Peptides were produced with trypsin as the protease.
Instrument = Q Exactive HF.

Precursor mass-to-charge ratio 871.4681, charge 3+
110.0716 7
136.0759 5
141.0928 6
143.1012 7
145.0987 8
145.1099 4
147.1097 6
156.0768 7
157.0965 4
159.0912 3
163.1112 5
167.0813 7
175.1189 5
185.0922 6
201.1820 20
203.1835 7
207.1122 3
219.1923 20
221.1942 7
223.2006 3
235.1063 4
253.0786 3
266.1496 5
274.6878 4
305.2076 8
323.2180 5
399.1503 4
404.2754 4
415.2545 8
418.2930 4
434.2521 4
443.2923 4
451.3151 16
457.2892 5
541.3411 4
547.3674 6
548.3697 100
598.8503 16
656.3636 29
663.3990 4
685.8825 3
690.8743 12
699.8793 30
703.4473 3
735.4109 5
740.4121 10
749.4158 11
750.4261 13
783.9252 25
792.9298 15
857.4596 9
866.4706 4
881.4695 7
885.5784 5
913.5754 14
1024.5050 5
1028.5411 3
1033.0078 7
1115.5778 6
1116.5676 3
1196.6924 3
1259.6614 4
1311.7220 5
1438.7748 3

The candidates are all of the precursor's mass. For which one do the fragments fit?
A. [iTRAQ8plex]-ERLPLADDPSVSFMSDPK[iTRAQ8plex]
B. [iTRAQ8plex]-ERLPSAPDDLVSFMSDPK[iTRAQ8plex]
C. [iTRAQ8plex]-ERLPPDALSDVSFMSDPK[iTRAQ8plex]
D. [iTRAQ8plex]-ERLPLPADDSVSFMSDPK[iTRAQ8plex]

Candidate D: [iTRAQ8plex]-ERLPLPADDSVSFMSDPK[iTRAQ8plex]. b and y ions matched in the spectrum: 19 for A, 15 for B, 17 for C and 22 for D.

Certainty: confident
Assigned peaks:
ion	m/z
internal SF-CO	207.1122
internal SF	235.1063
y2++	274.6878
internal PADD	399.1503
b1	434.2521
y1	451.3151
b5++	457.2892
b7++	541.3411
y2	548.3697
b8++	598.8503
b9++	656.3636
y3	663.3990
b10-H2O++	690.8743
b10++	699.8793
b3	703.4473
b11-H2O++	740.4121
b11++	749.4158
y4	750.4261
b12-H2O++	783.9252
b12++	792.9298
b13-H2O++	857.4596
b13++	866.4706
y5	881.4695
a5	885.5784
b5	913.5754
b16-NH3++	1024.5050
y6	1028.5411
b16++	1033.0078
y7	1115.5778
b8	1196.6924
b9	1311.7220